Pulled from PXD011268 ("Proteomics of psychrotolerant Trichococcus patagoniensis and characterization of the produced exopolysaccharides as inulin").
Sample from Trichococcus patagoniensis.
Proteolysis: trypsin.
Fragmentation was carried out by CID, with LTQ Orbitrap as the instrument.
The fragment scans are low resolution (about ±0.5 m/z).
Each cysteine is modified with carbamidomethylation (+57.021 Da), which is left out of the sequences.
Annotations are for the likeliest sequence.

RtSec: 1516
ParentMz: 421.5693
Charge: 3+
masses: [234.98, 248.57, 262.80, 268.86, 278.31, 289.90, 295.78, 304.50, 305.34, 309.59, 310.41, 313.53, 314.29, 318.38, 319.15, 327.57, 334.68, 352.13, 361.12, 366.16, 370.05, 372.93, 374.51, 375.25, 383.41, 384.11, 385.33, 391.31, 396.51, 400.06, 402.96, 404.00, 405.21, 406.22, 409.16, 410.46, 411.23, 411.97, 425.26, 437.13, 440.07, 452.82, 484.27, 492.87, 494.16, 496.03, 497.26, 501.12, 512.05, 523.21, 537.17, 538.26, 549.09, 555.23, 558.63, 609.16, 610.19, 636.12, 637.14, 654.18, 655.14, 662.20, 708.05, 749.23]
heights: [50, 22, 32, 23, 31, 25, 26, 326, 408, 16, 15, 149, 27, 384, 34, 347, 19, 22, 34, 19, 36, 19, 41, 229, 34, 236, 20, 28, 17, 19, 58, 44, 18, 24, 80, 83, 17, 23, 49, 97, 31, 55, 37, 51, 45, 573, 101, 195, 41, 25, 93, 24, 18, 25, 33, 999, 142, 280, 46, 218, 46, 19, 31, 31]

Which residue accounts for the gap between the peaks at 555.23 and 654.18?
The spacing of 98.95 matches valine (V), whose residue mass is 99.07.

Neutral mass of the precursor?
Using (m/z − 1.00728) × 3, the mass is 1261.686 Da.

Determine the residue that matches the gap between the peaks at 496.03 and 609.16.
A residue mass of 113.08, that of leucine or isoleucine (L/I), matches the observed gap of 113.13.

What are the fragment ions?
496.03 is y4 | 609.16 is y5 +L | 305.34 is y5 2+ | 555.23 is b5 | 654.18 is b6 +V | 327.57 is b6 2+ | 384.11 is b7 2+ +L | 440.07 is b4-H2O | 537.17 is b5-H2O | 375.25 is b7-H2O 2+ | 538.26 is b5-H2O isotope | 610.19 is y5 isotope | 655.14 is b6 isotope

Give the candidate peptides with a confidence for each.
EKLSPVLAM(ox)MK [probable, 85%]; or EKLSPVLAMM(ox)K [outside chance, 15%]
The fragments leave the site open.

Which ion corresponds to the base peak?
What appears at m/z 609.16 is y5, namely the last 5 residues (LAMMK), charge 1+.

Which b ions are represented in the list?
b5, b6 and b7.

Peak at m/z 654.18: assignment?
That's b6 at m/z 654.18, in other words the first 6 residues (EKLSPV), charge 1+.

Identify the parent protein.
Aldehyde-alcohol dehydrogenase (C8U37_1337, A0A2T5I843), residues 349 to 359.